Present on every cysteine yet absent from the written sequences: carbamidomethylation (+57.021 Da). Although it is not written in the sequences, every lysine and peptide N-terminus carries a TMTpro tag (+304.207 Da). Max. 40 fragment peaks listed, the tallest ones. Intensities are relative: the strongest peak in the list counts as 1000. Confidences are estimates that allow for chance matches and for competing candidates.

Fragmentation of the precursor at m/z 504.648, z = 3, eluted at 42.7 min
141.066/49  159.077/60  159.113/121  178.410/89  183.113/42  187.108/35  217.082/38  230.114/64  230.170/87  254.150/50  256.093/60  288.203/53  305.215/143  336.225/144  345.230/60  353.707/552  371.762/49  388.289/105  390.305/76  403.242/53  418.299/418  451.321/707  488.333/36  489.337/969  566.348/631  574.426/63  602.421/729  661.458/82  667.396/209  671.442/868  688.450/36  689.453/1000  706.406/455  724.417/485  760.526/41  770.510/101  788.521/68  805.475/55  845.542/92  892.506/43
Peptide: LALSVGTDK
Confidence: 99%
Formula: C55[13C]14H120N12[15N]4O20
Bonds covered: 8 of 8
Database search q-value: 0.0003
Taxon: Homo sapiens
Measured neutral mass: 1510.922 Da
Labelled peaks: {"y(1)": 451.321, "y(2)": 566.348, "y(3)": 667.396, "y(4)": 724.417, "b(1)": 418.299, "b(2)": 489.337, "b(3)": 602.421, "b(4)": 689.453, "b(5)": 788.521, "b(6)": 845.542, "y(4)-H2O": 706.406, "y(4)-H2O^2": 353.707, "y(5)-H2O": 805.475, "y(5)-H2O^2": 403.242, "y(6)-H2O": 892.506, "b(4)-H2O": 671.442, "b(5)-H2O": 770.510, "a(1)": 390.305, "a(3)": 574.426, "a(4)": 661.458, "a(5)": 760.526, "internal GT-H2O": 141.066, "internal GT": 159.077, "internal SV-CO": 159.113, "internal SV": 187.108, "internal TD": 217.082, "tag ion": 305.215}

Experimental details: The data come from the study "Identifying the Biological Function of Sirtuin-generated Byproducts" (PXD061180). Sample source (organism): Homo sapiens. The study asks whether O-acetyl-ADP-ribose, a byproduct of sirtuin deacetylation, and related metabolites bind proteins. HCT116 cell lysates were treated with water or each metabolite, heated over a temperature gradient, and the soluble proteome was quantified in one TMTpro multiplex using a proteome integral solubility (PISA) assay. The runs are basic reversed-phase fractions of that single multiplex. Conditions of this sample: strain: HCT116; material: cell lysate; extract: soluble fraction after 48-58 °C heat gradient; multiplexed treatments: water control, O-acetyl-ADP-ribose, ADP-ribose, nicotinamide, NAD, AMP (1 mM each). Proteolysis: trypsin. The instrument was Orbitrap Fusion Lumos, and the fragmentation method was HCD.